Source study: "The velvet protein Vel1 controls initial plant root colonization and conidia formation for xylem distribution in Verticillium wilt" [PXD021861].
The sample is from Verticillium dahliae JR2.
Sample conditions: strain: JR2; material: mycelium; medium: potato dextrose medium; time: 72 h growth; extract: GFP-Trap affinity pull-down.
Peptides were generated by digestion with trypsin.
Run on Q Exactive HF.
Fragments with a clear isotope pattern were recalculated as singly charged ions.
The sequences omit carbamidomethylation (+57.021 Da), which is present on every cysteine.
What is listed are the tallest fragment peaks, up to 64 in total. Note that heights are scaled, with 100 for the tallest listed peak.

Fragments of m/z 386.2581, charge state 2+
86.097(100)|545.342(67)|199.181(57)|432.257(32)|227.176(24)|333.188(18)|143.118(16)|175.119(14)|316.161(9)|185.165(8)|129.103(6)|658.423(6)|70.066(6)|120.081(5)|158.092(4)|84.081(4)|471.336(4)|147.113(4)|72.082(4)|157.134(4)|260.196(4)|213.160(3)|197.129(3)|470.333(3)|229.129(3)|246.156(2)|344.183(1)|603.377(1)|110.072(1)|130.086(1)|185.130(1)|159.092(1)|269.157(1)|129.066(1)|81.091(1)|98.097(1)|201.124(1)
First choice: LLLVSAR [0.99]
Modified residues: none; Molecular formula: C35H66N10O9; Share of listed intensity explained: 83%; Bonds covered: 6 of 6
Matched peaks: 72.082 (V immonium) | 86.097 (L/I immonium) | 158.092 (y1-NH3) | 175.119 (y1) | 185.165 (internal LV-CO) | 199.181 (a2) | 213.160 (internal LV) | 227.176 (b2) | 229.129 (y2-NH3) | 246.156 (y2) | 316.161 (y3-NH3) | 333.188 (y3) | 432.257 (y4) | 545.342 (y5) | 658.423 (y6)